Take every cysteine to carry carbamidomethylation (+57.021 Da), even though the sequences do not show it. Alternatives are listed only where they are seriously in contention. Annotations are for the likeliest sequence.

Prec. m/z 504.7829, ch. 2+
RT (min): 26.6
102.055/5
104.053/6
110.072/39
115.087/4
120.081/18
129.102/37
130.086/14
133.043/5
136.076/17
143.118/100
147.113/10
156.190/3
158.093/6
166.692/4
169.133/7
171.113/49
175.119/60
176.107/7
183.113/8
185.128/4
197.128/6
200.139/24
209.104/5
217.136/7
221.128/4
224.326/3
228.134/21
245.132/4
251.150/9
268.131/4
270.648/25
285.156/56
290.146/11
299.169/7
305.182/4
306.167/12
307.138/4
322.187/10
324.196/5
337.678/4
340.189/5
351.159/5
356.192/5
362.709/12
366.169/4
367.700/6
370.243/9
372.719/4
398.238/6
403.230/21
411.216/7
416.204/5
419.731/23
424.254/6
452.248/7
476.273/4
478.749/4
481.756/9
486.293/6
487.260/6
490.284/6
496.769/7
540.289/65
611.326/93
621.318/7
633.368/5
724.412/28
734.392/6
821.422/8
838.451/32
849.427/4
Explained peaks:
175.12 y_1
290.15 y_2
403.23 y_3
540.29 y_4
270.65 y_4^2+
611.33 y_5
306.17 y_5^2+
724.41 y_6
362.71 y_6^2+
838.45 y_7
419.73 y_7^2+
476.27 y_8^2+
171.11 b_2
285.16 b_3
398.24 b_4
158.09 y_1-17
821.42 y_7-17
411.22 y_7-17^2+
268.13 b_3-17
452.25 b_5-17
143.12 a_2
370.24 a_4
185.13 int. LA
200.14 int. LN-28
209.10 int. AH
228.13 int. LN
251.15 int. HL
299.17 int. NLA
322.19 int. LAH
110.07 immonium H
Plausible peptides:
#1 GLNLAHLDR - 0.99
Mods: none; Molecular formula: C43H73N15O13; Monoisotopic mass: 1007.5512 Da; Intensity explained: 73%; Precursor neutral mass: 1007.551 Da; Residues the ladder does not order: none

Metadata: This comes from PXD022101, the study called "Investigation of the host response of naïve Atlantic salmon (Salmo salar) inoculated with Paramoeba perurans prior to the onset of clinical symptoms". The analysed material came from Salmo salar. Experimental condition: material: blood serum. Proteins were cut into peptides with trypsin. Fragment spectra were generated by HCD and measured on Q Exactive.